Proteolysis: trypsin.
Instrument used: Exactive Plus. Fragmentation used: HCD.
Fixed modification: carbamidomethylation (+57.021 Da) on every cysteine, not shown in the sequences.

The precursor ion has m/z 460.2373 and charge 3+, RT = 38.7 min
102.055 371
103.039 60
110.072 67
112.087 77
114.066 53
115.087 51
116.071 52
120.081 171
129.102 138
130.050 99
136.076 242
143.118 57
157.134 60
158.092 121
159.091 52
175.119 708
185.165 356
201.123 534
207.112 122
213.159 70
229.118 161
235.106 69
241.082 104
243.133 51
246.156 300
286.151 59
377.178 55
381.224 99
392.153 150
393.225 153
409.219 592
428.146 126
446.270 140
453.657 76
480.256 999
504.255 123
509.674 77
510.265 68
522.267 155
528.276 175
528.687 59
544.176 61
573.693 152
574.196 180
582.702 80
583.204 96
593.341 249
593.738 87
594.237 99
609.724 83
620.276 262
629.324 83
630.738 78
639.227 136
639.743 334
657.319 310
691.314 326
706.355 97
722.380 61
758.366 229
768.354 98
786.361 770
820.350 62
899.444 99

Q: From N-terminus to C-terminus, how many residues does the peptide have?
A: Number of residues: 11.

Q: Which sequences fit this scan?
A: ERIEEELAYAR
Confidence: high

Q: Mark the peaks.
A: 102.055 [a_1] | 112.087 [Imm-R-NH3] | 136.076 [Imm-Y] | 158.092 [y_1-NH3] | 175.119 [y_1] | 207.112 [int(AY-CO)] | 235.106 [int(AY)] | 243.133 [int(IE)] | 246.156 [y_2] | 286.151 [b_2] | 381.224 [b_3-H2O] | 409.219 [y_3] | 480.256 [y_4] | 510.265 [b_4-H2O] | 528.276 [b_4] | 593.341 [y_5] | 629.324 [a_5] | 657.319 [b_5] | 722.380 [y_6] | 758.366 [a_6] | 768.354 [b_6-H2O] | 786.361 [b_6] | 899.444 [b_7]